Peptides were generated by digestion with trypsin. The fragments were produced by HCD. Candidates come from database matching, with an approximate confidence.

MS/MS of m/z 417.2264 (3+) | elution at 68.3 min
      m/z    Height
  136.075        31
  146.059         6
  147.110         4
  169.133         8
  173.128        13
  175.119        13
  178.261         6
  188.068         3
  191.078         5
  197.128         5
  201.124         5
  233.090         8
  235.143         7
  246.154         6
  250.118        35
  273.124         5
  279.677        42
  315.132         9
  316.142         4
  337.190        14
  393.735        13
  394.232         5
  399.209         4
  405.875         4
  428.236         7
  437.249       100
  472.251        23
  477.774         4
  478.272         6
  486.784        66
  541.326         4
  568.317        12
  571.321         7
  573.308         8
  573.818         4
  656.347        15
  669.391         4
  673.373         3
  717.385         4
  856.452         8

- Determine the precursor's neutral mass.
  The neutral mass is 1248.657 Da, from (m/z − 1.00728) × 3.

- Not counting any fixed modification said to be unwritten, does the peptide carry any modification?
  Negative.

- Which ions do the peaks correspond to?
  175.119: y1 +R, 279.677: y4(2+) +INR, 673.373: y5 +D, 337.190: y5(2+), 393.735: y6(2+) +I, 437.249: y7(2+) +S, 486.784: y8(2+) +V, 568.317: y9(2+) +Y, 428.236: y3-17, 541.326: y4-17, 656.347: y5-17, 477.774: y8-18(2+), 478.272: y8-17(2+), 250.118: a2, 173.128: int SI-28, 201.124: int SI, 136.075: immonium Y

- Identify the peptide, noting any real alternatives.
  NYVSIDINRR
Certainty: 99%